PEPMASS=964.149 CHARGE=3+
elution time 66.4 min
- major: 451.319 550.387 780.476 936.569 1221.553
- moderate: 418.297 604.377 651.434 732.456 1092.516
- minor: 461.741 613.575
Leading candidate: [TMTpro]-IWDEDEESTDTSEIGVETVK[TMTpro], 90%
Modified residues: a TMTpro tag on the N-terminus and a TMTpro tag on K20 | Theoretical neutral mass: 2889.4264 Da | Backbone bonds with an ion: 9 of 19 | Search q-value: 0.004 | Source protein: Armadillo repeat-containing X-linked protein 1 (ARMCX1, Q9P291) | Position in protein: 37-56
Peak labels:
b1	418.297
y1	451.319
y2	550.387
b2	604.377
y3	651.434
y4	780.476
y6	936.569
b6	1092.516
b7	1221.553

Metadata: This sample is of Homo sapiens origin. The study asks how cancer-associated fibroblasts make EML4-ALK-driven non-small cell lung cancer cells resistant to ALK kinase inhibitors. Cell-type-specific labelling with amino acid precursors (CTAP) was combined with TMTpro 16-plex expression proteomics to compare cancer cells in monoculture and in coculture with fibroblasts, treated with vehicle (DMSO) or an ALK inhibitor, with 4 replicates each. All runs here are high-pH fractions of one multiplexed pool. Sample conditions: run type: fraction series; extract: whole proteome (no phospho-enrichment); tmt channels: vehicle (DMSO) or ALK inhibitor (AL1), monoculture or coculture with fibroblasts, 4 replicates each; fraction: 06. Cleavage enzyme: trypsin. MS used: Q Exactive.